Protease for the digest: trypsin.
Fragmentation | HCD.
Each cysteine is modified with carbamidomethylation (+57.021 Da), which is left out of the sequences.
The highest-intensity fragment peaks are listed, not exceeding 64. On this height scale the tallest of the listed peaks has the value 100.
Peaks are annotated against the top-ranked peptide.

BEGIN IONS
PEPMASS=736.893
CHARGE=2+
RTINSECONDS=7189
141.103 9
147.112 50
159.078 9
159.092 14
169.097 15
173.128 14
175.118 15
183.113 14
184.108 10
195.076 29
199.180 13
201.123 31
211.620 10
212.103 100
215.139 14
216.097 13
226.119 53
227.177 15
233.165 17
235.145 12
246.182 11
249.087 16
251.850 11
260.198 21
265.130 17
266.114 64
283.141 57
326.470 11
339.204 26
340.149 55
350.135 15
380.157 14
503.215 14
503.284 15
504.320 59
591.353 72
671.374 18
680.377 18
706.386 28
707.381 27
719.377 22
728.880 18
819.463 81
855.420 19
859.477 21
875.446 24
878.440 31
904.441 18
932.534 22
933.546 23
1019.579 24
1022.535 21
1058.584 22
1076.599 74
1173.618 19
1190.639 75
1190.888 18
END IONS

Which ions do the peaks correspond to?
141.103: int PA-CO | 147.112: y1 | 169.097: int PA | 173.128: int SL-CO | 183.113: int SL-H2O | 184.108: a2 | 195.076: b2-NH3 | 199.180: int LL-CO | 201.123: int SL | 212.103: b2 | 227.177: int LL | 260.198: y2 | 265.130: b3-H2O | 266.114: b3-NH3 | 283.141: b3 | 380.157: b4-NH3 | 504.320: y4 | 591.353: y5 | 706.386: y6 | 819.463: y7 | 1019.579: y9 | 1058.584: y10-H2O | 1076.599: y10 | 1173.618: y11-NH3 | 1190.639: y11

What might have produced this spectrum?
1. NPANGSLLDSPFLK 0.99

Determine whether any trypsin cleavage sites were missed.
Zero missed sites.

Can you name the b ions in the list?
b2 and b3.

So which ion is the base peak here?
The peak at m/z 212.103 belongs to b2, i.e. the first 2 residues (NP), charge 1+.